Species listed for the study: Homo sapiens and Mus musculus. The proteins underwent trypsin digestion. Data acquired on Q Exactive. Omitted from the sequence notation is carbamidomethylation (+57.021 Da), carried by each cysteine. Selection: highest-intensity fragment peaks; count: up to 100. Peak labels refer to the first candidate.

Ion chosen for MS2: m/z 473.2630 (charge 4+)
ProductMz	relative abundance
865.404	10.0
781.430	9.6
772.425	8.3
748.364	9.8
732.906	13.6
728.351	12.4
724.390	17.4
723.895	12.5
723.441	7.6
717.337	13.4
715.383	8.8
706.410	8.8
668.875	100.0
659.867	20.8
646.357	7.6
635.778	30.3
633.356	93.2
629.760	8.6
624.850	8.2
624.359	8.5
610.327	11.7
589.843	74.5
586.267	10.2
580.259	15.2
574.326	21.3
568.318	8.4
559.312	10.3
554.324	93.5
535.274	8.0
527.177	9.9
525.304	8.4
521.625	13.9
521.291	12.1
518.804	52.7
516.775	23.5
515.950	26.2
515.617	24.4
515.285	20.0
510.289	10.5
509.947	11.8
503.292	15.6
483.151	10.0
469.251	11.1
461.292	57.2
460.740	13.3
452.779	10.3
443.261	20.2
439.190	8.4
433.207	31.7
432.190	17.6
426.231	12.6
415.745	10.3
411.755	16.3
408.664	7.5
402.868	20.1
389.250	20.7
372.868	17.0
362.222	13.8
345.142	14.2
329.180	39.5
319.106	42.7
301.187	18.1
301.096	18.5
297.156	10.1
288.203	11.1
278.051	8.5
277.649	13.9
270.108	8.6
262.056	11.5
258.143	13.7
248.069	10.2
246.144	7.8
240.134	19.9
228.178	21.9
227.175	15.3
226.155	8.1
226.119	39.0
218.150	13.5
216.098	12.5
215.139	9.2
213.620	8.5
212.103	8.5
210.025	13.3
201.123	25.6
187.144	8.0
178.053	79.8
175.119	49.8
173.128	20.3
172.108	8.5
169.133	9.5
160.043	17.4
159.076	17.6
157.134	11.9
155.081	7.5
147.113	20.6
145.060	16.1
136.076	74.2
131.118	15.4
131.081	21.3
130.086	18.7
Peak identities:
| m/z | ion |
|---|---|
| 175.119 | y1 +R |
| 130.086 | y3+++ +GR |
| 525.304 | y4 +H |
| 624.359 | y5 +V |
| 723.441 | y6 +V |
| 362.222 | y6++ |
| 411.755 | y7++ +V |
| 461.292 | y8++ +V |
| 518.804 | y9++ +D |
| 554.324 | y10++ +A |
| 589.843 | y11++ +A |
| 633.356 | y12++ +S |
| 668.875 | y13++ +A |
| 732.906 | y14++ +Q |
| 781.430 | y15++ +P |
| 521.291 | y15+++ |
| 201.123 | b2 +LS |
| 258.143 | b3 +G |
| 329.180 | b4 +A |
| 426.231 | b5 +P |
| 706.410 | y6-NH3 |
| 452.779 | y8-NH3++ |
| 510.289 | y9-NH3++ |
| 624.850 | y12-NH3++ |
| 659.867 | y13-H2O++ |
| 723.895 | y14-H2O++ |
| 724.390 | y14-NH3++ |
| 772.425 | y15-H2O++ |
| 240.134 | b3-H2O |
| 173.128 | a2 |
| 301.187 | a4 |
| 131.081 | int. AS-CO |
| 145.060 | int. SG |
| 159.076 | int. AS |
| 216.098 | int. SGA |
| 226.119 | int. PQ |
| 297.156 | int. APQ |
| 345.142 | int. SAAD |
| 521.625 | y15+++ 13C |
Possible peptides:
1. LSGAPQASAADVVVVHGRR - firm
Molecular formula: C80H136N28O25
Precursor mass error: -0.1 ppm
Intensity explained: 51%
Protein match: 3-ketoacyl-CoA thiolase, peroxisomal (ACAA1, P09110)
Location: 27-45